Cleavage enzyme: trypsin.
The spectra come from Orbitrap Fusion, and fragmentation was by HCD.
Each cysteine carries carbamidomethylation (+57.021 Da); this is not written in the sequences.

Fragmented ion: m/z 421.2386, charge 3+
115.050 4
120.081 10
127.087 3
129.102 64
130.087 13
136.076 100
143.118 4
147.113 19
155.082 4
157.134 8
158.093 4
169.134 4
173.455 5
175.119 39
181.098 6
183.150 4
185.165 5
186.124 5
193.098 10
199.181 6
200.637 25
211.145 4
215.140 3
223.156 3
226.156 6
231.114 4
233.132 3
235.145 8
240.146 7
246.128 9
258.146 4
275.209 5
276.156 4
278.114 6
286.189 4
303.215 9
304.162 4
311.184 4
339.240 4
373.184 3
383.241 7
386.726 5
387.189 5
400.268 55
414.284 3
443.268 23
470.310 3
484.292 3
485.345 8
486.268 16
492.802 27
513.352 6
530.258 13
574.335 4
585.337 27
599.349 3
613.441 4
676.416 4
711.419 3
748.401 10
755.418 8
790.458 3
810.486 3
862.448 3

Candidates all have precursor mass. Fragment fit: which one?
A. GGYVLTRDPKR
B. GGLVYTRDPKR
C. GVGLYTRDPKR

Pick A, GGYVLTRDPKR. Matched b and y ions stand at 11 for A, 9 for B and 7 for C.

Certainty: high, 99%
Peak labels: [(115.05, "b2"), (136.08, "immonium Y"), (158.09, "y1-17"), (175.12, "y1"), (200.64, "y3^2+"), (215.14, "int(LT)"), (226.16, "int(PK)"), (278.11, "b3"), (286.19, "y2-17"), (303.22, "y2"), (373.18, "int(TRD)"), (383.24, "y3-17"), (386.73, "y6^2+"), (400.27, "y3"), (443.27, "y7^2+"), (470.31, "int(VLTR)"), (484.29, "y8-17^2+"), (486.27, "int(LTRD)"), (492.80, "y8^2+"), (574.34, "y9^2+"), (755.42, "y6-17"), (862.45, "b8")]